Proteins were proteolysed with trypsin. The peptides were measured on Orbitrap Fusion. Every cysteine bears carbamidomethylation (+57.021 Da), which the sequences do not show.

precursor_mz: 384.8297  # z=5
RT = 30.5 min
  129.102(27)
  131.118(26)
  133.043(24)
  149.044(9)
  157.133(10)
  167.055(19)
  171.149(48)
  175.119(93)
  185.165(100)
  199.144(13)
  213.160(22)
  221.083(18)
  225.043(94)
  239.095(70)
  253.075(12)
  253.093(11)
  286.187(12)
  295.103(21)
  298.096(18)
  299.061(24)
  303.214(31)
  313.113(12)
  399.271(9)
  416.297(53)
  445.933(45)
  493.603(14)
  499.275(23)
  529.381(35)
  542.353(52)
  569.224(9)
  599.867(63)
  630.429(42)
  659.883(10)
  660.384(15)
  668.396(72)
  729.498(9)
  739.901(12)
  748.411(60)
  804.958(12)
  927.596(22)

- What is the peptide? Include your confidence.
  1. LVVLCHDRPTVTLLKR | 0.99

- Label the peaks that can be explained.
  185.165 [a2] | 175.119 [y1] | 668.396 [y11 2+] | 599.867 [y10 2+] | 748.411 [y12 2+] | 416.297 [y3] | 542.353 [y9 2+] | 171.149 [int VV-CO] | 445.933 [y11 3+] | 630.429 [y5] | 529.381 [y4] | 303.214 [y2] | 133.043 [imm. C(cam)] | 499.275 [y12 3+] | 213.160 [b2] | 927.596 [y8] | 298.096 [int CH] | 660.384 [y11-NH3 2+ isotope] | 199.144 [int VV] | 739.901 [y12-NH3 2+] | 286.187 [y2-NH3] | 804.958 [y13 2+] | 253.093 [int HD] | 659.883 [y11-NH3 2+] | 729.498 [y6] | 569.224 [int CHDR] | 399.271 [y3-NH3]

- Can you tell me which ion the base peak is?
  The peak at m/z 185.165 is a2: the first 2 residues (LV), charge 1+, minus CO.